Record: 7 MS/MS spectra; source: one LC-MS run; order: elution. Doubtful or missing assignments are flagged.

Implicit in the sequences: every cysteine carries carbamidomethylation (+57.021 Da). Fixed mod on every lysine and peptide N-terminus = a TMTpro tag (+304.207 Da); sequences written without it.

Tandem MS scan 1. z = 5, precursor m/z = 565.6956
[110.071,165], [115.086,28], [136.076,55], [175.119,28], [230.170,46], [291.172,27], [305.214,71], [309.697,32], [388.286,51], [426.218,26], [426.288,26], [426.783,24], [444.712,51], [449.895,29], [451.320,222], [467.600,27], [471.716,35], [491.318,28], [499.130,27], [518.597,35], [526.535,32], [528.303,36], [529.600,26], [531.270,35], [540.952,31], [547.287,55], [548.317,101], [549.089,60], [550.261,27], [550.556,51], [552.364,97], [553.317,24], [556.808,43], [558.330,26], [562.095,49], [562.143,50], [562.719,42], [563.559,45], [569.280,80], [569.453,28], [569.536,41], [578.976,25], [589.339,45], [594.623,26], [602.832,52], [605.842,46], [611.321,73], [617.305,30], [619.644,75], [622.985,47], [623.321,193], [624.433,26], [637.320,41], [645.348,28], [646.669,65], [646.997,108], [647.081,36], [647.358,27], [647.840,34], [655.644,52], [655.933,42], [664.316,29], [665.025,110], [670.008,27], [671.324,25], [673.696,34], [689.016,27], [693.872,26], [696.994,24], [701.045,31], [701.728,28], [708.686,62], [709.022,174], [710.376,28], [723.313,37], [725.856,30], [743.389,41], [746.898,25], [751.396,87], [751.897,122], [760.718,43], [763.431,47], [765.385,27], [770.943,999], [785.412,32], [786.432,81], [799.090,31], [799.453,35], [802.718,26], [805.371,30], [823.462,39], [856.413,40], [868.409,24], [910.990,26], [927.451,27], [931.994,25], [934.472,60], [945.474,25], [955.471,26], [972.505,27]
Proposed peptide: NKEDQYDHLDAADM(+15.99)TK at M+2 (99%)
PTMs: oxidation on M14
Theoretical neutral mass: 2821.4374 Da
Measured neutral mass: 2823.442 Da (M+2 peak)
Assigned peaks:
451.320,y1
623.321,b10+++ iso1
709.022,b13+++ iso1
110.071,imm H
751.897,b7++ iso1
548.317,b4++
552.364,y2
751.396,b7++
305.214,tag ion
646.669,b11+++
708.686,b13+++
136.076,imm Y
622.985,b10+++
693.872,b6++
426.288,b2++

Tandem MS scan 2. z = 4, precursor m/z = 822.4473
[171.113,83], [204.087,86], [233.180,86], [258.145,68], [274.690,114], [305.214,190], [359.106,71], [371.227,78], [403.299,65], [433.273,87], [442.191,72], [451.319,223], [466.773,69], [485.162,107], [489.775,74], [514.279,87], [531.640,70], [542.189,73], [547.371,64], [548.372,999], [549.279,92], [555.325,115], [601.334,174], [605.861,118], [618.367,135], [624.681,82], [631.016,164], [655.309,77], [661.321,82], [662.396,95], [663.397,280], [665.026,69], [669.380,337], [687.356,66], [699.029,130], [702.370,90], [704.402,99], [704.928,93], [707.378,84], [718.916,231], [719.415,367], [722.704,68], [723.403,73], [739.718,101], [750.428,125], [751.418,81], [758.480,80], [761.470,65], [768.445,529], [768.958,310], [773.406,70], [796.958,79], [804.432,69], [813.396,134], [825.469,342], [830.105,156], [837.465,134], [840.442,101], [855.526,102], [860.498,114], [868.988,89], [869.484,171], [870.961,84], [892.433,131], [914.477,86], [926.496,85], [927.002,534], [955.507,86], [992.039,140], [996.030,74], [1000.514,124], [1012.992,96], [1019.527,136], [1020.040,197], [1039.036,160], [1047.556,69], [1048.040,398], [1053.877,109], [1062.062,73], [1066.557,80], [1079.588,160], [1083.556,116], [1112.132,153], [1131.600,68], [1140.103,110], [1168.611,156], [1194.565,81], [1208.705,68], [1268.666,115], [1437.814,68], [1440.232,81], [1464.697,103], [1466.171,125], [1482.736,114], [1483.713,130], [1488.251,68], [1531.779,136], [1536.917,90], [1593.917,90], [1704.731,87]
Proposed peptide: QKEDVEVVGGSDGEGAIGLSSDPK at M+1 (99%)
PTMs: only the fixed ones
Theoretical neutral mass: 3284.7558 Da
Measured neutral mass: 3285.760 Da (M+1 peak)
Assigned peaks:
548.372,y2
927.002,b12++ iso1
768.445,b8++
1048.040,b15++
719.415,b7++ iso1
825.469,b10++
669.380,b6++
663.397,y3
718.916,b7++
451.319,y1
305.214,tag ion
869.484,b11++ iso1
1039.036,b15-H2O++
1168.611,b18++
1019.527,b14++
1531.779,y13-H2O
837.465,y5
750.428,y4
1083.556,b16++
1268.666,b20++
555.325,b4++
274.690,y2++
1140.103,b17++
868.988,b11++
433.273,b1
926.496,b12++
796.958,b9++
371.227,int IGLS
466.773,y6-H2O++
1208.705,b5
258.145,int GLS
1131.600,b17-NH3++

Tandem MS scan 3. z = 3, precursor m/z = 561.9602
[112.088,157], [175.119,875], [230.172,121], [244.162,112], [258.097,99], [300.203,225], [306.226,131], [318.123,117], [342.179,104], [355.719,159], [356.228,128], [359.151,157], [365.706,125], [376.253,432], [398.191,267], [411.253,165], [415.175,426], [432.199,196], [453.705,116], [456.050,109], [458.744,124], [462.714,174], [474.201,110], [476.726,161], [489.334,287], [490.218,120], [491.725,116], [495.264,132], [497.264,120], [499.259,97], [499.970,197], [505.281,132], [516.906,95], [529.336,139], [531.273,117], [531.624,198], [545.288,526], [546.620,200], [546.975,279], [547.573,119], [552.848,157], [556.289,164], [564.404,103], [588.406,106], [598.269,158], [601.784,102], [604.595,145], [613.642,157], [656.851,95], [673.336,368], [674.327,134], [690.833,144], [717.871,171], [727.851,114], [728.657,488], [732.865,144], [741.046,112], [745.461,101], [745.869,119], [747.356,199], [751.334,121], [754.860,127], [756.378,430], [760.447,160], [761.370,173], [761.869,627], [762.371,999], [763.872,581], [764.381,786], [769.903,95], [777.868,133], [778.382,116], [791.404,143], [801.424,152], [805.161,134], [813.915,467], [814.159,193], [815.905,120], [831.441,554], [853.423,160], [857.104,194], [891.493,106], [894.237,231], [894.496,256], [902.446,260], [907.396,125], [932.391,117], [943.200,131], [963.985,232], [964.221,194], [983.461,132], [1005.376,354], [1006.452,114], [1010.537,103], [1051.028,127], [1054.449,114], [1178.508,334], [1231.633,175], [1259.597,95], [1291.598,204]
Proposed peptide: ALVGDEVELPCR with a sodium ion in place of a proton (+21.982 Da) (unlocalised) (90%)
Measured neutral mass: 1682.859 Da
Assigned peaks:
175.119,y1
545.288,y4
376.253,b1
756.378,y6-NH3
415.175,y3-NH3
1178.508,y10-NH3
489.334,b2
1291.598,y11-NH3
432.199,y3
462.714,y7++
556.289,p-NH3+++
760.447,b5
598.269,y10++
674.327,y5
907.396,y7-NH3
318.123,y2-NH3
453.705,y7-H2O++
588.406,b3
1010.537,b7

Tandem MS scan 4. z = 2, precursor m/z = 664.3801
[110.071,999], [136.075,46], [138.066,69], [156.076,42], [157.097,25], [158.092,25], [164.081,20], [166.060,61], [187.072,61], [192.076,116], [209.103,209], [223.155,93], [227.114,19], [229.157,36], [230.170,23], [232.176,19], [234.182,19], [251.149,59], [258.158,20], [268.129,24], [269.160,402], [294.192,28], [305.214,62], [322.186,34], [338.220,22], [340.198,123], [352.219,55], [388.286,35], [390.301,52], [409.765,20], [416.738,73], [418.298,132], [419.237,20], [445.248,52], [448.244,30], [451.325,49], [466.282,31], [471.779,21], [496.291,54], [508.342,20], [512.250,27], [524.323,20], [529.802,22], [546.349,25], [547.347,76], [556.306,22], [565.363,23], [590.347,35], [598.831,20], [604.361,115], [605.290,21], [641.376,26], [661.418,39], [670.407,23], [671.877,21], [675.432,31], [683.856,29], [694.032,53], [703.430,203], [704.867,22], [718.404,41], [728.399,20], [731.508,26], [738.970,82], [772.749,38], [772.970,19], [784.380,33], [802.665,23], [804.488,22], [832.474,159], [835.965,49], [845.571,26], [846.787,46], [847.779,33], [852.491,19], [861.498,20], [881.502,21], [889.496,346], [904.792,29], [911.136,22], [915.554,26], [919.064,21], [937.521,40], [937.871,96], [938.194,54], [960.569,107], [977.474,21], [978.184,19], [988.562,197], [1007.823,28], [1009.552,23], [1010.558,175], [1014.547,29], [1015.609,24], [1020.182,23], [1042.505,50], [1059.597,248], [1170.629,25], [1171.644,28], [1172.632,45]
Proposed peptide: LEGVEGVAHI (99%)
PTMs: only the fixed ones
Theoretical neutral mass: 1326.7468 Da
Mass error: -0.9 ppm
Measured neutral mass: 1326.746 Da
Assigned peaks:
110.071,imm H
269.160,y2
889.496,b6
1059.597,b8
209.103,int AH
703.430,b4
988.562,b7
832.474,b5
418.298,b1
340.198,y3
604.361,b3
960.569,a7
547.347,b2
305.214,tag ion
187.072,int EG
251.149,y2-H2O
496.291,y5
390.301,a1
322.186,y3-H2O
675.432,a4
157.097,int GV
598.831,b9++
861.498,a6

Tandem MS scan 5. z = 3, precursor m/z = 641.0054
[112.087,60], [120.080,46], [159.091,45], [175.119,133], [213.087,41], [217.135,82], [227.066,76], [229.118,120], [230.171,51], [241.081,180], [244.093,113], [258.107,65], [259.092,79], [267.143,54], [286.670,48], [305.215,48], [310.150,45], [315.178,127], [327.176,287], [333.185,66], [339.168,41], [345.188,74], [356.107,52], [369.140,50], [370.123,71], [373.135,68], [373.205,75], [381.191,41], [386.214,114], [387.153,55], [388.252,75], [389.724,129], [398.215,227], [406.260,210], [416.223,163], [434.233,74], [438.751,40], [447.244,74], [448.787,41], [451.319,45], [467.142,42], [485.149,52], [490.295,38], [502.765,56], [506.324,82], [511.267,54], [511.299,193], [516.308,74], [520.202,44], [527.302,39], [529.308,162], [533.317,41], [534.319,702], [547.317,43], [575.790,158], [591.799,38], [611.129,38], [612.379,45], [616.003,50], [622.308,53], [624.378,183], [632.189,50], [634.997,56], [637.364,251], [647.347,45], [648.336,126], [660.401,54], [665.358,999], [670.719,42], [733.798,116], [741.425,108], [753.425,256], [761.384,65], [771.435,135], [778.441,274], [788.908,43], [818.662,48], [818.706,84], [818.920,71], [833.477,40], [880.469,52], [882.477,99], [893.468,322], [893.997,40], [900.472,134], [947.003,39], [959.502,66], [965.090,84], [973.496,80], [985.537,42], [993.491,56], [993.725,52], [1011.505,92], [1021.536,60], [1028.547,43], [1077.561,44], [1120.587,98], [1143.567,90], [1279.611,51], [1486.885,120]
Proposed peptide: unassigned
Measured neutral mass: 1919.994 Da

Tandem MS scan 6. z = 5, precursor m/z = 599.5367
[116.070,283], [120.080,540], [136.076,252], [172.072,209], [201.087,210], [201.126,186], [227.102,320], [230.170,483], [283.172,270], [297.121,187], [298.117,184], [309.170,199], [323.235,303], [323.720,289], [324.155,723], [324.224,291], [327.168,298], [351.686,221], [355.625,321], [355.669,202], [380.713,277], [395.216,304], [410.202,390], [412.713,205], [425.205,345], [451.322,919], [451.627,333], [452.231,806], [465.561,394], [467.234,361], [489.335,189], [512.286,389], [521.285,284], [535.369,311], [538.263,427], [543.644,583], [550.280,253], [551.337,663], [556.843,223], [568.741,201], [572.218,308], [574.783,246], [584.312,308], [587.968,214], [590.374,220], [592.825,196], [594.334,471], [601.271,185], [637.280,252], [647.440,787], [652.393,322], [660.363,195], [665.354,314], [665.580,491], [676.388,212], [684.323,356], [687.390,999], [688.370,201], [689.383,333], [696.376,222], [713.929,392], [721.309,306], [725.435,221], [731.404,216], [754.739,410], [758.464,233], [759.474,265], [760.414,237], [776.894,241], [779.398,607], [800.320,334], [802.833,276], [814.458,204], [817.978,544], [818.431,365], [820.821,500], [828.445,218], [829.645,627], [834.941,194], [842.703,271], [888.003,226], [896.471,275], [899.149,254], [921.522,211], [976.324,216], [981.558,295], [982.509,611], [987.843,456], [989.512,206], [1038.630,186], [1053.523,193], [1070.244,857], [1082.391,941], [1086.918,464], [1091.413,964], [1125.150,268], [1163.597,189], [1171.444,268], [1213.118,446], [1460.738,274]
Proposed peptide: SEPAAEEGALVPPEPIPGTAQPVK at M+1 (80%)
Measured neutral mass: 2992.647 Da (M+1 peak)
Assigned peaks:
451.322,y1
647.440,y3
551.337,y8++
817.978,y13++
689.383,b4
324.224,y3++
521.285,b2
759.474,y4-NH3 iso1
760.414,b5
758.464,y4-NH3

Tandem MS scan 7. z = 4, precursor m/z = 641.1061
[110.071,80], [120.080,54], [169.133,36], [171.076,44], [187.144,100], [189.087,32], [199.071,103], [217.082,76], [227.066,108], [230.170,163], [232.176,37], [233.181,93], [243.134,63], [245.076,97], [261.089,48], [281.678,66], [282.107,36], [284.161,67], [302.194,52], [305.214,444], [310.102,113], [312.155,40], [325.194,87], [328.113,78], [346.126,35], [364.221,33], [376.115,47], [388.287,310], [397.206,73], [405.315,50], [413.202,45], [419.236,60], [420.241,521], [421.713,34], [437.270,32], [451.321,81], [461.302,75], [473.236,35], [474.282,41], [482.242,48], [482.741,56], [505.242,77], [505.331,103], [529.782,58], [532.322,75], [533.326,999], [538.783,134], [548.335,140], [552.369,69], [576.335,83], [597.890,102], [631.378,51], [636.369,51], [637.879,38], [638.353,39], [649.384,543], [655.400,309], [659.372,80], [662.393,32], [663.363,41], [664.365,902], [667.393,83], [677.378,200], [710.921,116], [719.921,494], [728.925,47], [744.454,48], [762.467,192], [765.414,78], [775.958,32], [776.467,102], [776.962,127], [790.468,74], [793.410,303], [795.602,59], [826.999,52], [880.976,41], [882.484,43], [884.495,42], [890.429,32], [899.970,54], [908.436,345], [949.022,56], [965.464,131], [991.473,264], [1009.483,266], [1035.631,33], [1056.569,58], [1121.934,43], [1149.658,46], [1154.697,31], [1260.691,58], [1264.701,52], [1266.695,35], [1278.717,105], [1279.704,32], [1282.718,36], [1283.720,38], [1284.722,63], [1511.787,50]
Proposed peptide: DLMLEESDKTHTTK at M+1 (90%)
PTMs: only the fixed ones
Theoretical neutral mass: 2559.4036 Da
Measured neutral mass: 2560.395 Da (M+1 peak)
Assigned peaks:
533.326,b2
664.365,b3
649.384,int DKT
420.241,b1
719.921,y7++
305.214,tag ion
710.921,y7-H2O++
505.331,a2
451.321,y1
110.071,imm H
328.113,int EES-H2O
790.468,y4
552.369,y2
949.022,y11++
636.369,a3
346.126,int EES

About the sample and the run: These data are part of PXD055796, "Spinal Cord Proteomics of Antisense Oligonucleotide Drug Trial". Sample species: Homo sapiens. Recorded for this sample: run type: fraction series; material: spinal cord tissue; extract: high-pH reversed-phase peptide fraction; fraction: 60. Enzyme used for proteolysis: trypsin. The peptide ions were fragmented by HCD; the mass spectrometer was Orbitrap Astral.